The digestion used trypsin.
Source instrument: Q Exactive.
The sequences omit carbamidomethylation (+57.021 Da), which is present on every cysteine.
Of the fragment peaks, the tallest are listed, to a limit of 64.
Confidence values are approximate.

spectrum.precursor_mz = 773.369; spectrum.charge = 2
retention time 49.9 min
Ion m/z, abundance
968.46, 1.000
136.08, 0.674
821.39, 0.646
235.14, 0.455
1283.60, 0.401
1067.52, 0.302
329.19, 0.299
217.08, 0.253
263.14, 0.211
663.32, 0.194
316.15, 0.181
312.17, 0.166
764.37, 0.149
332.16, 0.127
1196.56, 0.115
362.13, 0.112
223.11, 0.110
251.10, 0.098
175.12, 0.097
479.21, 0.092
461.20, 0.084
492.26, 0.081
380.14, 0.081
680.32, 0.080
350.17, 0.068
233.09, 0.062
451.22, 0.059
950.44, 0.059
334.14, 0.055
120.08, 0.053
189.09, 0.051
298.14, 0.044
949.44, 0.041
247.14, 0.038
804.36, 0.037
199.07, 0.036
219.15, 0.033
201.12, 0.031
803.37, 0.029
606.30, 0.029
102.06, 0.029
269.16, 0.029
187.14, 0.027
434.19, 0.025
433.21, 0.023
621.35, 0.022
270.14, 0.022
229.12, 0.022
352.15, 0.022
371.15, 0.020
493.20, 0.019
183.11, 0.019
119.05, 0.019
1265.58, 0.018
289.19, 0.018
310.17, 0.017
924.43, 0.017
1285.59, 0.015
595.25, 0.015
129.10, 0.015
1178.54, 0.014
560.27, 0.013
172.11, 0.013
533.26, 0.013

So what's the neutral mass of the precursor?
1544.723 Da; that is (m/z − 1.00728) times 2.

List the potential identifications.
VYSEVFGTGNYPGR [99%]

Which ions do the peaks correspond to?
102.06 imm E | 120.08 imm F | 136.08 imm Y | 175.12 y1 | 189.09 internal SE-CO | 199.07 internal SE-H2O | 201.12 internal EV-CO | 217.08 internal SE | 219.15 internal VF-CO | 223.11 internal YS-CO | 229.12 internal EV | 233.09 internal YS-H2O | 235.14 a2 | 247.14 internal VF | 251.10 internal YS | 263.14 b2 | 298.14 internal SEV-H2O | 312.17 y3-NH3 | 316.15 internal SEV | 329.19 y3 | 332.16 b3-H2O | 350.17 b3 | 362.13 internal YSE-H2O | 380.14 internal YSE | 433.21 internal EVFG | 451.22 a4 | 461.20 b4-H2O | 479.21 b4 | 492.26 y4 | 560.27 b5-H2O | 606.30 y5 | 663.32 y6 | 764.37 y7 | 803.37 y8-H2O | 804.36 y8-NH3 | 821.39 y8 | 950.44 y9-H2O | 968.46 y9 | 1067.52 y10 | 1196.56 y11 | 1265.58 y12-H2O | 1283.60 y12

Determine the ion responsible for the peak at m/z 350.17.
m/z 350.17 is b3: the first 3 residues (VYS), charge 1+.

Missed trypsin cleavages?
No, none.

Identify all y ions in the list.
y1, y3, y4, y5, y6, y7, y8, y9, y10, y11 and y12.

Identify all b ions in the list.
b2, b3 and b4.